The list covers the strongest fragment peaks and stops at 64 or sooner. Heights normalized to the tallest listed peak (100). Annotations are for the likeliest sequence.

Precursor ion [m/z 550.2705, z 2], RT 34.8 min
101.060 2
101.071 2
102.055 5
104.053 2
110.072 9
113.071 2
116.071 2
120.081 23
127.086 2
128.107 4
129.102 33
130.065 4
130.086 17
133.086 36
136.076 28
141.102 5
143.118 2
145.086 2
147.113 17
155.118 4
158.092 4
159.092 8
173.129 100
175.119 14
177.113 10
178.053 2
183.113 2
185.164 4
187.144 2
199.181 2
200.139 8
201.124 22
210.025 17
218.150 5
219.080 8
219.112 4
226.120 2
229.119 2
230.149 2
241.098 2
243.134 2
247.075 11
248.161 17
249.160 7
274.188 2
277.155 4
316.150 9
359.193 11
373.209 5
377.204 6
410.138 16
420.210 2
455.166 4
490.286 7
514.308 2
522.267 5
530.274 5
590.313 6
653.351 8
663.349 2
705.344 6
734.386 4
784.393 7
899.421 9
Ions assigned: {"y1": 147.113, "y2": 248.161, "y3": 377.204, "y4": 490.286, "y5": 653.351, "y6": 784.393, "y7": 899.421, "b2": 201.124, "b3": 316.150, "y1-H2O": 129.102, "y1-NH3": 130.086, "y2-H2O": 230.149, "y3-H2O": 359.193, "b2-H2O": 183.113, "a2": 173.129, "internal DM-CO": 219.080, "internal LD": 229.119, "internal LE": 243.134, "internal DM": 247.075, "internal YL-CO": 249.160, "internal YL": 277.155, "internal DMY": 410.138, "immonium E": 102.055, "immonium M": 104.053, "immonium Y": 136.076}
Putative peptide: SLDMYLETK (confidence 0.99)
Elemental formula: C48H78N10O17S; Bonds covered: 7 of 8; Organism: Homo sapiens; Measured neutral mass: 1098.526 Da; Stretches of unproven order: S1-L2

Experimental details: The sample was taken from Homo sapiens. Sample conditions: material: ejaculated spermatozoa. The proteins had been digested by trypsin. The fragments were produced by HCD.